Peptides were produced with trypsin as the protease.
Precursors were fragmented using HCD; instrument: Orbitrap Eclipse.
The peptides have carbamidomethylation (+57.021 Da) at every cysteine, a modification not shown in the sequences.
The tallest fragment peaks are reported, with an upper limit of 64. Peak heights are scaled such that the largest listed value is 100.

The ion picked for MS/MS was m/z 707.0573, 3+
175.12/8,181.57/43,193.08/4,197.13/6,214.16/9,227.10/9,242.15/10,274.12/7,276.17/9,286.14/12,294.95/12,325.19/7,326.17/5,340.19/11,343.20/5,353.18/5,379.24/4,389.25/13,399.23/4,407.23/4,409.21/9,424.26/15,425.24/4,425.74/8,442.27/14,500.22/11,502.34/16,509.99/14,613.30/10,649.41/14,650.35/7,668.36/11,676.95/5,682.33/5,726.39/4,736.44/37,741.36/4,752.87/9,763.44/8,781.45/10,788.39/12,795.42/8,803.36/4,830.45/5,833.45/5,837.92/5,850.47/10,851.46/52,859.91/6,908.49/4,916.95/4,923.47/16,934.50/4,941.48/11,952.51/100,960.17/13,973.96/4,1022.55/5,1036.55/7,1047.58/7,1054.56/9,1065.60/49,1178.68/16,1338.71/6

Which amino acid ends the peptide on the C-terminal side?
Arginine, written R.

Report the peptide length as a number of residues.
The peptide is 18 residues long.

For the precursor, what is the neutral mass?
With 1.00728 as the proton mass, (m/z − 1.00728) × 3 = 2118.150 Da.

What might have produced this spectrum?
QLTVPELCLLTDSFILTR (confidence 0.99)

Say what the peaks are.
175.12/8 y1,181.57/43 n/a,193.08/4 n/a,197.13/6 int. VP,214.16/9 a2,227.10/9 int. PE,242.15/10 b2,274.12/7 int. LC,276.17/9 y2,286.14/12 n/a,294.95/12 n/a,325.19/7 b3-18,326.17/5 b3-17,340.19/11 int. PEL,343.20/5 b3,353.18/5 n/a,379.24/4 n/a,389.25/13 y3,399.23/4 n/a,407.23/4 n/a,409.21/9 n/a,424.26/15 b4-18,425.24/4 b4-17,425.74/8 n/a,442.27/14 b4,500.22/11 int. PELC,502.34/16 y4,509.99/14 n/a,613.30/10 int. PELCL,649.41/14 y5,650.35/7 b6-18,668.36/11 b6,676.95/5 n/a,682.33/5 n/a,726.39/4 int. PELCLL,736.44/37 y6,741.36/4 n/a,752.87/9 n/a,763.44/8 b7-18,781.45/10 b7,788.39/12 n/a,795.42/8 n/a,803.36/4 n/a,830.45/5 y14-18^2,833.45/5 y7-18,837.92/5 n/a,850.47/10 n/a,851.46/52 y7,859.91/6 n/a,908.49/4 n/a,916.95/4 n/a,923.47/16 b8-18,934.50/4 y8-18,941.48/11 b8,952.51/100 y8,960.17/13 n/a,973.96/4 n/a,1022.55/5 n/a,1036.55/7 b9-18,1047.58/7 y9-18,1054.56/9 b9,1065.60/49 y9,1178.68/16 y10,1338.71/6 y11